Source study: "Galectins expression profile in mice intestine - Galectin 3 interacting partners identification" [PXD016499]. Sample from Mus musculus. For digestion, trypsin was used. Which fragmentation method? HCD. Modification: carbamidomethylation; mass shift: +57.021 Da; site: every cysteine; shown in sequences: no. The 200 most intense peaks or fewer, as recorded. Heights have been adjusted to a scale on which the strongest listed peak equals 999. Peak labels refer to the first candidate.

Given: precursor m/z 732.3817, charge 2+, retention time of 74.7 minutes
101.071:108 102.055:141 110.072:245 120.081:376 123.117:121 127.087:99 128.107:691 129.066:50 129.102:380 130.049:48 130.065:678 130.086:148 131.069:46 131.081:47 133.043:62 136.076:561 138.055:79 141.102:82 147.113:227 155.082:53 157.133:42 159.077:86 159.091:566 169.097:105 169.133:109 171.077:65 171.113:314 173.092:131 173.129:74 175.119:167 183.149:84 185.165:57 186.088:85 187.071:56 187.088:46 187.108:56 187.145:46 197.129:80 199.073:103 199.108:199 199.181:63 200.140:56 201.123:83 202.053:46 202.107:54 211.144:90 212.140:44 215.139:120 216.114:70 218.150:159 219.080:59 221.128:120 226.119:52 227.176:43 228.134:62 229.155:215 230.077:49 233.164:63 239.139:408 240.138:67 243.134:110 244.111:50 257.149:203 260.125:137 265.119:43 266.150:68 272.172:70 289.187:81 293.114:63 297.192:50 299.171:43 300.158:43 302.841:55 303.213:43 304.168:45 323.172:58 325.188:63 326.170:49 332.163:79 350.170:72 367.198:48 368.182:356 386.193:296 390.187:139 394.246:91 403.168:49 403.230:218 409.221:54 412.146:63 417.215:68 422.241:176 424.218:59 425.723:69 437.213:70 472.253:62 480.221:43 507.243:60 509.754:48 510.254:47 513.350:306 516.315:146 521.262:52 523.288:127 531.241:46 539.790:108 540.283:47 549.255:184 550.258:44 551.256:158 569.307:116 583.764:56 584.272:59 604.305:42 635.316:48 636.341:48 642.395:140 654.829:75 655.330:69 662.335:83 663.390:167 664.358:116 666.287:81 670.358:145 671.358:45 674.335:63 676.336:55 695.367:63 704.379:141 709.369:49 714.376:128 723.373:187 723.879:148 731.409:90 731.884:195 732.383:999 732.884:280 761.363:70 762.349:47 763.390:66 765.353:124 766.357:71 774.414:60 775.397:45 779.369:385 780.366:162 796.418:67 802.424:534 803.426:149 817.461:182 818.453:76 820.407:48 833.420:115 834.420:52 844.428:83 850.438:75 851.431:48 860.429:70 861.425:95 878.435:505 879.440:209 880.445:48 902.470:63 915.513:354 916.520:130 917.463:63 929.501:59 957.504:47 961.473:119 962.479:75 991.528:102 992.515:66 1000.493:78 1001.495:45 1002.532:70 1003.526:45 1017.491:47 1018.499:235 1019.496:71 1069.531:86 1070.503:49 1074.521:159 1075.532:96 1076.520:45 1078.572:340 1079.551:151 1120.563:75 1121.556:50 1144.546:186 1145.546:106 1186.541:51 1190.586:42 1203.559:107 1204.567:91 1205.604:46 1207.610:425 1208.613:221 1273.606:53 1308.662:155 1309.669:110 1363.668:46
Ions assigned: 147.113 (y1) | 303.213 (y2) | 513.350 (y4) | 642.395 (y5) | 802.424 (y6) | 915.513 (y7) | 1078.572 (y8) | 539.790 (y8²⁺) | 1207.610 (y9) | 604.305 (y9²⁺) | 1308.662 (y10) | 654.829 (y10²⁺) | 257.149 (b2) | 386.193 (b3) | 549.255 (b4) | 662.335 (b5) | 129.102 (y1-H2O) | 130.086 (y1-NH3) | 1190.586 (y9-NH3) | 239.139 (b2-H2O) | 368.182 (b3-H2O) | 531.241 (b4-H2O) | 128.107 (a1) | 229.155 (a2) | 521.262 (a4) | 723.373 (parent-H2O²⁺) | 732.383 (parent²⁺) | 403.168 (internal-LCE) | 507.243 (internal-TEYL) | 102.055 (immonium E) | 133.043 (immonium C(cam)) | 136.076 (immonium Y) | 550.258 (b4+i) | 655.330 (y10²⁺+i) | 723.879 (parent-H2O²⁺+i) | 732.884 (parent²⁺+i) | 803.426 (y6+i) | 916.520 (y7+i) | 1208.613 (y9+i) | 1309.669 (y10+i)
Interpretation: [Acetyl]-ITEYLCEPLRK, probable
Molecular formula: C65H106N16O20S
Intensity explained: 37%
Bond coverage: 9 of 10
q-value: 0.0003
Order not shown by the fragments: P8-L9